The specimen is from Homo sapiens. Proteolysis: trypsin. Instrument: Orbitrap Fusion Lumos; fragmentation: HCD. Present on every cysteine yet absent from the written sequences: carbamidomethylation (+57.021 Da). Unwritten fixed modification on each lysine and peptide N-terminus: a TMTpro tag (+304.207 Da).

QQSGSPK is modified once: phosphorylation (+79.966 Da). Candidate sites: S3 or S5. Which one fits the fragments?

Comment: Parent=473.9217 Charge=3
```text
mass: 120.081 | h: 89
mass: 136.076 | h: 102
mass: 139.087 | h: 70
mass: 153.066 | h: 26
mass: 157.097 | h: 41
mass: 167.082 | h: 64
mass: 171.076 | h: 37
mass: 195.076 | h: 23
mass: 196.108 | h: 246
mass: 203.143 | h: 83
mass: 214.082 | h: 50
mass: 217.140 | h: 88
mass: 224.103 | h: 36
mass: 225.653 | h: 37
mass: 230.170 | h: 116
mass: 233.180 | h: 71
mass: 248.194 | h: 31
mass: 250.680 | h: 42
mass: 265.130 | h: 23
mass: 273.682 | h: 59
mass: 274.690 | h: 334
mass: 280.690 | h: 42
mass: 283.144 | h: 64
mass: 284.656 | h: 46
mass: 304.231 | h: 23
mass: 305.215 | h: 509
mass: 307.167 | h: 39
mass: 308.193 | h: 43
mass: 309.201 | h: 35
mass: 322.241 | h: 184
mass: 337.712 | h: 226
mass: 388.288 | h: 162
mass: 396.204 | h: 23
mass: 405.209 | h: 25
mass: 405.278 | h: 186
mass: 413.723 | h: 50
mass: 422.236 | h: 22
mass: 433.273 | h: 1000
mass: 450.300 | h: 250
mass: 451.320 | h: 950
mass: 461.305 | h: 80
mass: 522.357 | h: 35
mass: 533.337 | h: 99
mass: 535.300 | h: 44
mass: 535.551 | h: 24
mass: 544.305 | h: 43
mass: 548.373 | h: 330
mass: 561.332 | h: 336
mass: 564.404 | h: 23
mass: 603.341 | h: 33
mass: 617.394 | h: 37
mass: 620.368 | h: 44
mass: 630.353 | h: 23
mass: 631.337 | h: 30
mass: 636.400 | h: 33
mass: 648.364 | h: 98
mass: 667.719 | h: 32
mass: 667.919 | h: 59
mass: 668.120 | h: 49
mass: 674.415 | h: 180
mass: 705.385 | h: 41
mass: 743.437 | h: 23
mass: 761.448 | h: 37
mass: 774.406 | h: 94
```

The assignment to S5 agrees with b3 at 648.364 and b4 at 705.385, while the assignment to S3 does not. The modification is located at S5, i.e. QQSGS[Phospho]PK.

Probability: 99%
What each peak is:
mz,ion
451.320,y1
548.373,y2
274.690,y2²⁺
433.273,b1
561.332,b2
648.364,b3
705.385,b4
617.394,y3-H3PO4
309.201,y3-H3PO4²⁺
674.415,y4-H3PO4
337.712,y4-H3PO4²⁺
761.448,y5-H3PO4
544.305,b2-NH3
630.353,b3-H2O
631.337,b3-NH3
774.406,b5-H3PO4
405.278,a1
533.337,a2
620.368,a3
305.215,tag ion